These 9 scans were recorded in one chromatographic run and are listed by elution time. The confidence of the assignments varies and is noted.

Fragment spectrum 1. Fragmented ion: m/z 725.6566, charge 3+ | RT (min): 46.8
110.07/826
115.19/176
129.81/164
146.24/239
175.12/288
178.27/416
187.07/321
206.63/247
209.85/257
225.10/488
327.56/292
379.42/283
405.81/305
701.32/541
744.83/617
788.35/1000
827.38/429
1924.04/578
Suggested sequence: DALSHYFGSSGQHSSYFER (0.90)
Mass error: +1.2 ppm; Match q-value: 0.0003; Species: Staphylococcus aureus
Ion assignments:
110.07,immonium H
175.12,y1
187.07,b2
225.10,internal SH
701.32,y5
744.83,y13++
788.35,y6

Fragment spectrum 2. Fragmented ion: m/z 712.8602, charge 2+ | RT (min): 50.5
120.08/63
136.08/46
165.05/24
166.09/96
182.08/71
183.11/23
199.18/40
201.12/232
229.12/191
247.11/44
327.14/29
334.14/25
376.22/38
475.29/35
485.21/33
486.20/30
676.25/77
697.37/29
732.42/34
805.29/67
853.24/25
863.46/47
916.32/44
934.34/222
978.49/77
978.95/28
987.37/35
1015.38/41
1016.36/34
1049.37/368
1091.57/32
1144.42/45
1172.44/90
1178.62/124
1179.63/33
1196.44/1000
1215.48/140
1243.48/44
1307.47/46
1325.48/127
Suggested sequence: VM(ox)SLDMGTVVAGTK (0.90)
Mass error: +0.5 ppm; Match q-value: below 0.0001; Species: Staphylococcus aureus
Ion assignments:
183.11,b2-CH4SO
247.11,b2
334.14,b3
376.22,y4
475.29,y5
732.42,y8
863.46,y9
978.49,y10
1091.57,y11
1178.62,y12

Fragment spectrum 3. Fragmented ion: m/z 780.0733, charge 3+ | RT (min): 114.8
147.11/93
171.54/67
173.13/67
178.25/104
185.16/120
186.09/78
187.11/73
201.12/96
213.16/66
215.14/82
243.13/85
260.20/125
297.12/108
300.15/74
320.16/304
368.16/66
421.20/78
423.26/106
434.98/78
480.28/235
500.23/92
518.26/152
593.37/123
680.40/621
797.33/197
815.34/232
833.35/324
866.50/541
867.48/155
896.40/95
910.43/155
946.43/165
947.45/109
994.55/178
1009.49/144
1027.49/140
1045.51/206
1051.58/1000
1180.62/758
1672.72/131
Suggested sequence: LSTTDEGELVIEGQSVSLGYLK (0.99)
Mass error: +1.3 ppm; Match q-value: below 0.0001; Species: Staphylococcus aureus
Ion assignments:
147.11,y1
173.13,a2
185.16,internal LV-CO
186.09,internal GQ
187.11,internal SV
201.12,b2
213.16,internal LV
215.14,internal EL-CO
243.13,internal EL
260.20,y2
300.15,internal GEL
423.26,y3
480.28,y4
500.23,b5-H2O
593.37,y5
680.40,y6
815.34,b8-H2O
833.35,b8
866.50,y8
946.43,b9
994.55,y9
1027.49,b10-H2O
1045.51,b10
1051.58,y10
1180.62,y11

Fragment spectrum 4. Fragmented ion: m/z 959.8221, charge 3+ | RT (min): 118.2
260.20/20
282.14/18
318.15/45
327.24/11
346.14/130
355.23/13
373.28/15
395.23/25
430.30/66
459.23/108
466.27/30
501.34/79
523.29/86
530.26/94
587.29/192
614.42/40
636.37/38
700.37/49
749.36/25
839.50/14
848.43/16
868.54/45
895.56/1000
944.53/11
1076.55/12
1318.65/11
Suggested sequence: FLIGIGQTEM(ox)AVSPVNQDIVSMGANAAK (0.60); alternatively something else (0.40)
Ion assignments:
530.26,y11-NH3++
749.36,y8
848.43,y9
1076.55,y11
1318.65,y13

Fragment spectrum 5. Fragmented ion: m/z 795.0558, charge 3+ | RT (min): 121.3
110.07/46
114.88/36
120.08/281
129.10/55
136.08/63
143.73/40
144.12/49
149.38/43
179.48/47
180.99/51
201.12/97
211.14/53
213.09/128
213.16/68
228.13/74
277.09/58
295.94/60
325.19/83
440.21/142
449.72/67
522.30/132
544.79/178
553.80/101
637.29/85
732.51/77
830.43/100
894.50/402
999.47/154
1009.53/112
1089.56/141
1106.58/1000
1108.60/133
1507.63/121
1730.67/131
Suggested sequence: ITTEDPLNDFMPDTGTIIAYR (0.90)
Mass error: +1.8 ppm; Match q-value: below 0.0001; Species: Staphylococcus aureus
Ion assignments:
120.08,immonium F
136.08,immonium Y
211.14,internal PL
213.09,internal DP
228.13,internal LN
325.19,internal PLN
440.21,internal DPLN
522.30,y4
544.79,y10-H2O++
553.80,y10++
894.50,y8
999.47,b9
1009.53,y9
1089.56,y10-NH3
1106.58,y10

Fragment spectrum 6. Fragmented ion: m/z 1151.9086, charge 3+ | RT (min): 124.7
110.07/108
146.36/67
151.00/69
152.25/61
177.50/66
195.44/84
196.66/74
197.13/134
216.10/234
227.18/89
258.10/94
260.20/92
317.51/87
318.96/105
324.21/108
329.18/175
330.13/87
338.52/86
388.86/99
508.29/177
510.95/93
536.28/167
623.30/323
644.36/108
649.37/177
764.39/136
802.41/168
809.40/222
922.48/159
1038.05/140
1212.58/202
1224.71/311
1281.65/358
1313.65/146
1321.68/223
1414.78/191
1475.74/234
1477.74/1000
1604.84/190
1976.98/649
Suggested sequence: LGIDHIDLYQLHGGTIDDPLDETISAFDELK (0.90)
Mass error: +1.5 ppm; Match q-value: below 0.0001
Ion assignments:
110.07,immonium H
216.10,internal GGT
260.20,y2
329.18,internal GGTI
508.29,a5
536.28,b5
649.37,b6
764.39,b7
809.40,y7
922.48,y8
1475.74,b13
1477.74,y13
1976.98,b18

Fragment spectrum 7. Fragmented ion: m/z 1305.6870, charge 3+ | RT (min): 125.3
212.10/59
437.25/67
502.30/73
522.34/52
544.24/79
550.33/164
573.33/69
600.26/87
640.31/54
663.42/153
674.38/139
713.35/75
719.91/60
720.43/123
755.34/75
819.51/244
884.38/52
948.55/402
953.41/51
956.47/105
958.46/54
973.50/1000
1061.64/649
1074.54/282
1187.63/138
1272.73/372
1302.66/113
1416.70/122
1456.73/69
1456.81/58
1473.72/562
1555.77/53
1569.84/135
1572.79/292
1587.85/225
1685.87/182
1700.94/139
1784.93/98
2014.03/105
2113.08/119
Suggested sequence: VLSHILGVELPNPSMIDESVVIVGNDLTPSDTAQLNK (0.99)
Mass error: +1.1 ppm; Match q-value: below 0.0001
Ion assignments:
212.10,internal PN
437.25,b4
502.30,y4
522.34,a5
544.24,internal PSMID
550.33,b5
573.33,y5
600.26,internal PSDTAQ
640.31,internal PNPSMI
663.42,b6
674.38,y6
719.91,b14-H2O++
819.51,b8
948.55,b9
956.47,y9-NH3
973.50,y9
1061.64,b10
1074.54,y10
1187.63,y11
1272.73,b12
1302.66,y12
1416.70,y13
1456.81,b14
1473.72,y14
1555.77,y15-NH3
1569.84,b15-H2O
1572.79,y15
1587.85,b15
1685.87,y16
1700.94,b16
1784.93,y17
2014.03,b19-H2O

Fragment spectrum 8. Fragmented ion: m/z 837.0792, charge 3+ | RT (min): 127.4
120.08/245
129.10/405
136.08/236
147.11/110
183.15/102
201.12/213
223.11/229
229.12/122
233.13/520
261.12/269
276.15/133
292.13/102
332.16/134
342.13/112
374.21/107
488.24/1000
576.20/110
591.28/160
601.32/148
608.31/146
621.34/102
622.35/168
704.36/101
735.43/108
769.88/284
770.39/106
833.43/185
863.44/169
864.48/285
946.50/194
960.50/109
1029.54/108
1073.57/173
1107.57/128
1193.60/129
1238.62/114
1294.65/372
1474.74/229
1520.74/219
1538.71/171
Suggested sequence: SYPYISFIPM(ox)TDDVELSLAGFK (0.90)
Mass error: +0.9 ppm; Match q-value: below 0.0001
Ion assignments:
120.08,immonium F
129.10,y1-H2O
136.08,immonium Y
147.11,y1
223.11,a2
374.21,internal PYI
576.20,internal PM(ox)TDD
608.31,internal PYISF
622.35,y6
735.43,y7
769.88,y14++
864.48,y8
1193.60,y11
1294.65,y12
1474.74,y14-CH4SO
1520.74,y14-H2O

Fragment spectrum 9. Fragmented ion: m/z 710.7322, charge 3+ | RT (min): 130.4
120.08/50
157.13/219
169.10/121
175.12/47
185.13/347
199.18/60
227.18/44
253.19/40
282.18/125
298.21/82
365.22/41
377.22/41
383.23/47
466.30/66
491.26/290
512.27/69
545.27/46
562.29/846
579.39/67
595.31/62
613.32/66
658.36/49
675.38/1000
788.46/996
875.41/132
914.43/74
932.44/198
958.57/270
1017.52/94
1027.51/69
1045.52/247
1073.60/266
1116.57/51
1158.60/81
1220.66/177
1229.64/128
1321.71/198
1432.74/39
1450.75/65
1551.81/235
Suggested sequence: ALLPAITETFDGIILANTTR (0.99)
Mass error: +0.7 ppm; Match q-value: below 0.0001
Ion assignments:
120.08,immonium F
157.13,a2
169.10,internal PA
175.12,y1
185.13,b2
199.18,internal LL-CO
227.18,internal LL
282.18,internal LPA
298.21,b3
377.22,y3
383.23,internal PAIT
466.30,b5
491.26,y4
512.27,internal PAITE
545.27,y5-NH3
562.29,y5
579.39,b6
613.32,internal PAITET
658.36,y6-NH3
675.38,y6
788.46,y7
958.57,y9
1073.60,y10
1220.66,y11
1229.64,b12
1321.71,y12
1432.74,y13-H2O
1450.75,y13
1551.81,y14

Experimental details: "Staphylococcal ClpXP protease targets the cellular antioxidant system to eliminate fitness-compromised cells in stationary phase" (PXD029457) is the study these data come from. This one is from Staphylococcus aureus. The study asks how Staphylococcus aureus maintains population fitness in stationary phase after growth with excess glucose, proposing that acetate-induced protein damage triggers ClpXP-dependent cell death by degrading antioxidant capacity. Proteomes of a clpP mutant and wild type were compared in stationary phase, with three biological replicates per group. The proteins were cleaved with trypsin. The data come from Orbitrap Fusion Lumos.